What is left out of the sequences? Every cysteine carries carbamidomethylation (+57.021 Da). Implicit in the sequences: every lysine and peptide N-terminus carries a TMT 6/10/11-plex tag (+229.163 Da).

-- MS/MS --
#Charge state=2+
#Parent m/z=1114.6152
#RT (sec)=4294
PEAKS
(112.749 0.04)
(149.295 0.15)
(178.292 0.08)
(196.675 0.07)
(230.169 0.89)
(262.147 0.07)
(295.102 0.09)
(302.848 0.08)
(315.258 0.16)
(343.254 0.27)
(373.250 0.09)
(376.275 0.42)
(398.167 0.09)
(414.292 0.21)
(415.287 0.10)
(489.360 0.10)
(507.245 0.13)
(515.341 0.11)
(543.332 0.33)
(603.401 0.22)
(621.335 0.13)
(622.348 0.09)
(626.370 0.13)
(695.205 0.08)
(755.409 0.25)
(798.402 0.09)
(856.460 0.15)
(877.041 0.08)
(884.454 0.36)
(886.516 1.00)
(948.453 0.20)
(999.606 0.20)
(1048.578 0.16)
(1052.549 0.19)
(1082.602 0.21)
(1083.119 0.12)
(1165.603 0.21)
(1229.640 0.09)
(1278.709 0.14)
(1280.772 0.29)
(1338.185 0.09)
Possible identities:
  LAEM[Oxidation]EEPALLPGENIK | confident, 99%
Intensity explained: 71% | Backbone bonds with an ion: 9 of 15 | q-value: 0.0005 | From protein: Phosphatidylinositol-3,5-bisphosphate 3-phosphatase MTMR2 (Mtmr2, Q9Z2D1) | Order not shown by the fragments: M4-E6, P7-L9, P11-E13
Matched peaks: intact tag = 230.169; a1 = 315.258; b1 = 343.254; y1 = 376.275; internal-PGEN = 398.167; b2 = 414.292; y2 = 489.360; a3 = 515.341; b3 = 543.332; y3 = 603.401; b4-64 = 626.370; b5-64 = 755.409; b6-64 = 884.454; y6 = 886.516; b6 = 948.453; y7 = 999.606; b8-64 = 1052.549; b9 = 1229.640; b10-64 = 1278.709; y10 = 1280.772

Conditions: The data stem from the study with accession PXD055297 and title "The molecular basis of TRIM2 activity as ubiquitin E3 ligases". Species in the dataset: Homo sapiens and Mus musculus. Conditions of this sample: method: TMT isobaric labelling, high pH reversed-phase fractionation, nanoLC-MS/MS DDA; fraction: fraction 10. Digestion: trypsin. The data were collected using HCD fragmentation.